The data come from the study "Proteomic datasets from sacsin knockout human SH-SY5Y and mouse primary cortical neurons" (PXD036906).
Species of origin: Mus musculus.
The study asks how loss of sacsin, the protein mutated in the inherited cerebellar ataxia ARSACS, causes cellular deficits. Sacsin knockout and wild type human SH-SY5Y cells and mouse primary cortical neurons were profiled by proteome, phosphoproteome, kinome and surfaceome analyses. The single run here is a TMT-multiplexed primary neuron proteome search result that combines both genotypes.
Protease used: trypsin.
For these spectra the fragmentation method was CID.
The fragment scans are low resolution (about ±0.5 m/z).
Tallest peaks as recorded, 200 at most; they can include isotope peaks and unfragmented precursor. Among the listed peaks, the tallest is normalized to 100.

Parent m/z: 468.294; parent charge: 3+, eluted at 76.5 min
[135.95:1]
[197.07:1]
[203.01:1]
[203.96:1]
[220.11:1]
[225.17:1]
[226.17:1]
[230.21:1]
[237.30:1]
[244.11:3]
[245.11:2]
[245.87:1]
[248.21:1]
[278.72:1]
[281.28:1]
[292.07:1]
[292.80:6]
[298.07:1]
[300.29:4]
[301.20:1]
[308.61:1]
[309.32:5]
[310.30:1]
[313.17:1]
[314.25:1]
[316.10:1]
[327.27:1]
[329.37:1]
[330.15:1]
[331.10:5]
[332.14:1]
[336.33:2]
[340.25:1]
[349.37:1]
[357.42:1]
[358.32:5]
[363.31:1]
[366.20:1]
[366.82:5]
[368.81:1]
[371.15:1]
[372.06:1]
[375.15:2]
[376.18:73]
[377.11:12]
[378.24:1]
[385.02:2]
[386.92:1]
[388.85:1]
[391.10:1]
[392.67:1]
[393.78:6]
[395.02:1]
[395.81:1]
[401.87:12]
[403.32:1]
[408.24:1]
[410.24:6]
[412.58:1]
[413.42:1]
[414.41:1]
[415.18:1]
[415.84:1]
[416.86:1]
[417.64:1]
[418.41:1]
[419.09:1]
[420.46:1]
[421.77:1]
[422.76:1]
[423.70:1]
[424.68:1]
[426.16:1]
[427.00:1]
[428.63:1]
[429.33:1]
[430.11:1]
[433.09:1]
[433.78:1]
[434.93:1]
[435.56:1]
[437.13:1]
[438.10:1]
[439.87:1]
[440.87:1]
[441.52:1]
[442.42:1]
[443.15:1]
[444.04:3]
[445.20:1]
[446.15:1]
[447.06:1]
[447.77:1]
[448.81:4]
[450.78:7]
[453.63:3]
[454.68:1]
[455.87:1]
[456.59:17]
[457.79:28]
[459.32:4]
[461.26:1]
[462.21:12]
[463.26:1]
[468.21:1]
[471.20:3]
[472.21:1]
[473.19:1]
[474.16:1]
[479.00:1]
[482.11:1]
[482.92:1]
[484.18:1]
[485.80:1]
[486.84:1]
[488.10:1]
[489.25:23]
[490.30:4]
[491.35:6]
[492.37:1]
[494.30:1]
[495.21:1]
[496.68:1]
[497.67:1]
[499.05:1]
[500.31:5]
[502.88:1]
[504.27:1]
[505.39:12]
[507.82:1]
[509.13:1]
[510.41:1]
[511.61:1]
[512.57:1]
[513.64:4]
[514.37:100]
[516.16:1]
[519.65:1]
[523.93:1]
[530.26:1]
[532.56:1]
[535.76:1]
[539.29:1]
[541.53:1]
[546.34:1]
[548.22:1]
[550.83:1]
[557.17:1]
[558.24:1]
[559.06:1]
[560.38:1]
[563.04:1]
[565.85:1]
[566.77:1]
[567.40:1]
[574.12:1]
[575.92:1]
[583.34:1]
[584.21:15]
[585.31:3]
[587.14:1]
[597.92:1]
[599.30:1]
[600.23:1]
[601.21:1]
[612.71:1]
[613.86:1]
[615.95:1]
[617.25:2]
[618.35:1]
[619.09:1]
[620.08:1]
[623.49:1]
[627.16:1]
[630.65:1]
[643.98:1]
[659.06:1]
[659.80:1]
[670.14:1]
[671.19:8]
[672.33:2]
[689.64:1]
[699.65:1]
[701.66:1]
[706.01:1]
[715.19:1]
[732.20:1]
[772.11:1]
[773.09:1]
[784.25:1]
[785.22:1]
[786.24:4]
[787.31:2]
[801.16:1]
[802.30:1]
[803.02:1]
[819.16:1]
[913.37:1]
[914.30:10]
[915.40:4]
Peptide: [TMT6plex]-QILSDQLK[TMT6plex] (high, 99%)
PTMs: a TMT 6/10/11-plex tag on the N-terminus and a TMT 6/10/11-plex tag on K8
Chemical formula: C57[13C]8H113N13[15N]2O18
Calculated mass: 1401.8597 Da
Matched intensity: 71%
Bonds covered: 5 of 7
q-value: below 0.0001
Protein match: Intersectin-1 (Itsn1, Q9Z0R4)
Position in protein: 545-552
Protein's organism: Mus musculus
Residues the ladder does not order: Q1-L3
Matched peaks:
- 514.37: b7(2+)
- 376.18: y1
- 457.79: b6(2+) or y6-H2O(2+)
- 489.25: y2
- 584.21: b3
- 401.87: y5-NH3(2+)
- 462.21: precursor-H2O(3+)
- 377.11: y1 iso1
- 505.39: b7-H2O(2+)
- 914.30: b6
- 671.19: b4
- 393.78: b5(2+)
- 410.24: y5(2+)
- 366.82: y4(2+)
- 490.30: y2 iso1
- 786.24: b5
- 585.31: b3 iso1
- 336.33: b4(2+)
- 617.25: y3
- 672.33: b4 iso1
- 787.31: b5 iso1
- 618.35: y3 iso1